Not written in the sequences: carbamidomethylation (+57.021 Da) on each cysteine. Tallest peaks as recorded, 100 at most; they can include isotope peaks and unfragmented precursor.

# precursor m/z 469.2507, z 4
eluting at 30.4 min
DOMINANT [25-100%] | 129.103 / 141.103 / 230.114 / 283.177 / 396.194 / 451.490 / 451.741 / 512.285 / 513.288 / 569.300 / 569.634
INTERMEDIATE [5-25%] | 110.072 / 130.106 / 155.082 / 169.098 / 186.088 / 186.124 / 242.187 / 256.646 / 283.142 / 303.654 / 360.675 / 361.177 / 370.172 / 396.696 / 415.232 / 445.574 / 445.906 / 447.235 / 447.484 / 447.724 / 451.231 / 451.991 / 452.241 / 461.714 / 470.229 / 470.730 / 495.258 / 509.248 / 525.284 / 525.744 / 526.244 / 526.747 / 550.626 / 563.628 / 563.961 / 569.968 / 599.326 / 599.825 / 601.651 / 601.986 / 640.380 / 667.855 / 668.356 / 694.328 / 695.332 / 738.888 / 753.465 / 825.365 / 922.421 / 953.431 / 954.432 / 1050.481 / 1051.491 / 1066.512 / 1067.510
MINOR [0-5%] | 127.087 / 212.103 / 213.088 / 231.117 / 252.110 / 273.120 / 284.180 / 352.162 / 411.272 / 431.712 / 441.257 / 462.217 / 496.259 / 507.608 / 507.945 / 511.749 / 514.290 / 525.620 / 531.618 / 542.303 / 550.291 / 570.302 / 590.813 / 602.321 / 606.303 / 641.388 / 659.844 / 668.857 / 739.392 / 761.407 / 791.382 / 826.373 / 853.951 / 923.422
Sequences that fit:
1. APGGASVHNAMQLKPGKPN: 0.99
Modifications: none
Calculated mass: 1872.9629 Da
Organism: Homo sapiens
Neutral mass: 1872.974 Da
Interpreted peaks: imm(H) (110.07), PG-CO internal (127.09), a2+ (141.10), PG internal (155.08), b2+ (169.10), NA internal (186.09), GK internal (186.12), y2-H2O+ (212.10), y2-NH3+ (213.09), y2+ (230.11), y2+ M+1 (231.12), LK internal (242.19), HN internal (252.11), y5++ (256.65), GGAS internal (273.12), b4+ (283.14), KPG internal (283.18), KPG internal M+1 (284.18), PGGAS internal (370.17), b9++ (396.19), b9++ M+1 (396.70), KPGK internal (411.27), y4+ (415.23), b10++ (431.71), y12+++ (445.57), y12+++ M+1 (445.91), y18++++ (451.49), y18++++ M+1 (451.74), y18++++ M+2 (451.99), y18++++ M+3 (452.24), y5-NH3+ (495.26), y5-NH3+ M+1 (496.26), y14+++ (507.61), y14+++ M+1 (507.95), y5+ (512.29), y5+ M+1 (513.29), y5+ M+2 (514.29), y10++ (542.30), y16+++ (550.29), y16+++ M+1 (550.63), y17+++ (569.30), y17+++ M+1 (569.63), y17+++ M+2 (569.97), y17+++ M+3 (570.30), y11-NH3++ (590.81), y11++ (599.33), y11++ M+1 (599.83), y18+++ (601.65), y18+++ M+1 (601.99), y18+++ M+2 (602.32), y6+ (640.38), y6+ M+1 (641.39), y12++ (667.86), y12++ M+1 (668.36), y12++ M+2 (668.86), y7+ (753.47), b9+ (791.38)

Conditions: Sample source (organism): Homo sapiens. MS/MS fragmentation: HCD.